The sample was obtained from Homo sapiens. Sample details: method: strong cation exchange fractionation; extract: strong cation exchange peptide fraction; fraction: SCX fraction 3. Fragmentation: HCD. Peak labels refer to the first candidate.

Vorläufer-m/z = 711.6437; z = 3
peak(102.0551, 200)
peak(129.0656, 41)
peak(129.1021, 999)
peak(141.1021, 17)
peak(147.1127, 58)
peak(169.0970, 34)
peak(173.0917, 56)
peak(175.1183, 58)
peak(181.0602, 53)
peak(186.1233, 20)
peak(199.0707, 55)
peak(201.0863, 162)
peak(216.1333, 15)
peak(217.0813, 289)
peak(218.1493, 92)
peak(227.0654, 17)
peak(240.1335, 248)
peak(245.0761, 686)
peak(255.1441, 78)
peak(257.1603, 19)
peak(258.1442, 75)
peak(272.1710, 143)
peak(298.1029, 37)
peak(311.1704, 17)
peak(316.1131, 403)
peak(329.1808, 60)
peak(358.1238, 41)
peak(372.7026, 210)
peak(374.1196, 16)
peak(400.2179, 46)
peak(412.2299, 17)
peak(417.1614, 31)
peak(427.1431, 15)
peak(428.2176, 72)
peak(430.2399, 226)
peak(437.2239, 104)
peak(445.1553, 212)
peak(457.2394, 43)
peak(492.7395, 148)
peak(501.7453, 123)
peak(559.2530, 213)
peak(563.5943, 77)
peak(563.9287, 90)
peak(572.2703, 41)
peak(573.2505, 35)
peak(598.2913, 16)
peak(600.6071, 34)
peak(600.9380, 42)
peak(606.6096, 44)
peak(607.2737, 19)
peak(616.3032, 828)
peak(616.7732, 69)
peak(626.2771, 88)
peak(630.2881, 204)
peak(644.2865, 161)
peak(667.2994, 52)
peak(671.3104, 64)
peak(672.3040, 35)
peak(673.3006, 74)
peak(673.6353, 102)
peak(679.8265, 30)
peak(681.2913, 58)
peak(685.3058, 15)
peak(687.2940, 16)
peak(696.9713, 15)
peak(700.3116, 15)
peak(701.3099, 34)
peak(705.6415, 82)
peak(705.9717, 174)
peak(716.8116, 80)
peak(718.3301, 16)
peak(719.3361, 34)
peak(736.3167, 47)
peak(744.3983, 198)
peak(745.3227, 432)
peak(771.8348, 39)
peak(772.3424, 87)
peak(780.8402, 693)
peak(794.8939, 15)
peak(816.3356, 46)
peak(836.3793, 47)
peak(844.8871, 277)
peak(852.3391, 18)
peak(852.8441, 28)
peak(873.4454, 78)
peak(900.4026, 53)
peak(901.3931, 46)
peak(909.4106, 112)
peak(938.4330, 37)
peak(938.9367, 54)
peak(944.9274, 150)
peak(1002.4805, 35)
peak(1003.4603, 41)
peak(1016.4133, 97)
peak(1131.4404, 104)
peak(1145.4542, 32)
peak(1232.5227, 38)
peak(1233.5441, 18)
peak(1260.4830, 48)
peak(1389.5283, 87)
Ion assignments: 175.12 = y_1 +R; 272.17 = y_2 +P; 430.24 = y_4 +GT; 616.30 = y_6 +GE; 744.40 = y_7 +K; 372.70 = y_7++; 873.45 = y_8 +E; 437.22 = y_8++; 1002.48 = y_9 +E; 501.75 = y_9++; 559.25 = y_10++ +D; 616.77 = y_11++ +D; 681.29 = y_12++ +E; 716.81 = y_13++ +A; 745.32 = y_14++ +G; 780.84 = y_15++ +A; 844.89 = y_16++ +K; 909.41 = y_17++ +E; 606.61 = y_17+++; 944.93 = y_18++ +A; 630.29 = y_18+++; 673.30 = y_19+++ +E; 245.08 = b_2 +DE; 316.11 = b_3 +A; 445.16 = b_4 +E; 573.25 = b_5 +K; 644.29 = b_6 +A; 701.31 = b_7 +G; 772.34 = b_8 +A; 901.39 = b_9 +E; 1016.41 = b_10 +D; 1131.44 = b_11 +D; 1260.48 = b_12 +E; 1389.53 = b_13 +E; 852.34 = b_16++ +KGE; 255.14 = y_2-NH3; 412.23 = y_4-H2O; 598.29 = y_6-H2O; 428.22 = y_8-H2O++; 492.74 = y_9-H2O++; 736.32 = y_14-H2O++; 771.83 = y_15-H2O++; 836.38 = y_16-NH3++; 900.40 = y_17-H2O++; 227.07 = b_2-H2O; 298.10 = b_3-H2O; 427.14 = b_4-H2O; 626.28 = b_6-H2O; 217.08 = a_2; 417.16 = a_4; 705.64 = precursor-H2O+++; 705.97 = precursor-NH3+++; 129.07 = int(AG); 173.09 = int(EA-CO); 186.12 = int(KG); 201.09 = int(EA); 240.13 = int(EK-H2O); 257.16 = int(KAG); 258.14 = int(EK); 311.17 = int(AEK-H2O); 329.18 = int(AEK); 374.12 = int(DEE); 400.22 = int(AEKA); 102.06 = immonium E; 673.64 = y_19+++ isotope; 852.84 = b_16++ isotope
Possible identities:
1) DEAEKAGAEDDEEKGEGTPR: firm
Formula: C84H133N25O40 | Monoisotopic mass: 2131.9142 Da | Error: -2.3 ppm | Intensity explained: 79% | Protein's organism: Homo sapiens | Observed mass: 2131.909 Da